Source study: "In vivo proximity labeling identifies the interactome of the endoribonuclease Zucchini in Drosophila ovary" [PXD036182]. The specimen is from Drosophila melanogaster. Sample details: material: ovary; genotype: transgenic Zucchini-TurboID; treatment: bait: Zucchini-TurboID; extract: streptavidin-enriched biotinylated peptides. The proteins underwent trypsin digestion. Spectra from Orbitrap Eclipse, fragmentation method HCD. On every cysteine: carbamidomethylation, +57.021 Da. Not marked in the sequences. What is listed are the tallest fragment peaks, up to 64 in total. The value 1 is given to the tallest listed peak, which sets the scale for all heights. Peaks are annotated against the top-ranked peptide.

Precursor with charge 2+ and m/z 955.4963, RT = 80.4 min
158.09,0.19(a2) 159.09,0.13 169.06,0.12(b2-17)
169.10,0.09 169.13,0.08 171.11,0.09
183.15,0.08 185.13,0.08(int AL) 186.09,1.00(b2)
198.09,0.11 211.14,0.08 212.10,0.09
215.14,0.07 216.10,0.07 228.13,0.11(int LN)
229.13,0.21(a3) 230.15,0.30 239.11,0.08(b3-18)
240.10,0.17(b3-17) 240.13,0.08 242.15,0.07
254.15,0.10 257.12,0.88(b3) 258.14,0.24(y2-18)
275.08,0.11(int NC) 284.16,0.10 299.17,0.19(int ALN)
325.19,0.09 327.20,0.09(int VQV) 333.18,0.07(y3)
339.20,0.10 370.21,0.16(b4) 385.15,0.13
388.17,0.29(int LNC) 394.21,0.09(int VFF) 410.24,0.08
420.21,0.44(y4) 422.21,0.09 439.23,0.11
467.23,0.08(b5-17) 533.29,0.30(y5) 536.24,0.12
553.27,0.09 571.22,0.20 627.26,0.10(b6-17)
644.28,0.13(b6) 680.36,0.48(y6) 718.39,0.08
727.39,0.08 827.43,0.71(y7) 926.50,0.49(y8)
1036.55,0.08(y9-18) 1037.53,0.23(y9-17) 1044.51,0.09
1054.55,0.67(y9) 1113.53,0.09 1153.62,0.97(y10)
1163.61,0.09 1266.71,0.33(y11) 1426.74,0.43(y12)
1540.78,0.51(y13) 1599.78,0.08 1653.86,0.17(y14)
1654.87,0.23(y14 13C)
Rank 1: NAALNCIVQVFFLSGEK - very strong, 99%
Calculated mass: 1908.9768 Da
Explained intensity: 77%
Cleavages seen: 13 of 16
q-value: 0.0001
Precursor neutral mass: 1908.978 Da
Residues the ladder does not order: N1-A2, G15-K17